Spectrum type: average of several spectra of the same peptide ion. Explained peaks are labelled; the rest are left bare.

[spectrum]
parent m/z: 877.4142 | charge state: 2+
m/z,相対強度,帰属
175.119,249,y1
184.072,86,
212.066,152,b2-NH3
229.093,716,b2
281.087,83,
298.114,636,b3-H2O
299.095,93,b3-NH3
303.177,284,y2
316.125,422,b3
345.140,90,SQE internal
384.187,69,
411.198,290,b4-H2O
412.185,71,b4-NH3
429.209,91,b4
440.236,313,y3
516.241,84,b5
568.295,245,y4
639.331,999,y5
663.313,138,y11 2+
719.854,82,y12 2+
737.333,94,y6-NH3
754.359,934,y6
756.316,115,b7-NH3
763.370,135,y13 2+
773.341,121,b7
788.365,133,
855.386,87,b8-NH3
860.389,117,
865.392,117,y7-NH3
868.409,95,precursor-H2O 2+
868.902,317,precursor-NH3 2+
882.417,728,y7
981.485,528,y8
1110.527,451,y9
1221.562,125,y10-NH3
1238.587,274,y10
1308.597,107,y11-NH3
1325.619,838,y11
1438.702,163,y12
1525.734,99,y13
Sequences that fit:
#1 NNSLSQEVQN(+0.98)AQHQR	99%
Monoisotopic mass: 1752.8139 Da
Backbone bonds with an ion: 13 of 14
Source protein: Cell division protein ZapB (zapB, P0AF36)

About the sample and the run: Organism: Escherichia coli. The fragments were produced by HCD.